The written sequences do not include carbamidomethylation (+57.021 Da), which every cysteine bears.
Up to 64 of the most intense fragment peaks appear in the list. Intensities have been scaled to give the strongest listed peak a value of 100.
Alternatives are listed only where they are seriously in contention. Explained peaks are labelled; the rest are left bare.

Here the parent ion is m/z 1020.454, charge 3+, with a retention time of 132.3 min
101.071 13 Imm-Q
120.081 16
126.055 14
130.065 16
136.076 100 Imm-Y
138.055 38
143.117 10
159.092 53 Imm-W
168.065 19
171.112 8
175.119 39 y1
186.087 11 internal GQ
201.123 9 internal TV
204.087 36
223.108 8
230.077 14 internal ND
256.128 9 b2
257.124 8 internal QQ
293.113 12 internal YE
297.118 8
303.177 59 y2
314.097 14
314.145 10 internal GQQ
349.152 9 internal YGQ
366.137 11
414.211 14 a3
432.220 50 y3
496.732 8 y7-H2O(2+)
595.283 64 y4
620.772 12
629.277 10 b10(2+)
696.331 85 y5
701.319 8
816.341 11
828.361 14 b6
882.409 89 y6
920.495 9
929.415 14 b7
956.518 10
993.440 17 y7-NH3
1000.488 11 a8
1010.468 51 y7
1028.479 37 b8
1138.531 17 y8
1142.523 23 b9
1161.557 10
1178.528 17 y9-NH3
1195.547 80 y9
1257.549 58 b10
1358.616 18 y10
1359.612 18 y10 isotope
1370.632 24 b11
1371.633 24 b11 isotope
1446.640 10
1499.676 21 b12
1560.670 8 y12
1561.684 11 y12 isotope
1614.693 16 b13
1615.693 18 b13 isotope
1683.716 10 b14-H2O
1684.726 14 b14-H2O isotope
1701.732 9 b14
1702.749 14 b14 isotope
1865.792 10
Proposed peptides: {"[Formyl]-LNWDDRTVNDLEDSYGQQWTYEQR": "80%", "other": "20%"}
Observed mass: 3058.340 Da

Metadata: Material from Mus musculus was analysed. Label-free quantitative proteomics of integral membrane fractions from brain and other organs of adult wild-type mice, used to compare the abundance of calcium transport systems (PMCA, NCX, SERCA) across tissues. There is one run per tissue. Sample details: genotype: wild type; material: forebrain; extract: integral membrane fraction (carbonate-extracted); time: adult. Digested with trypsin.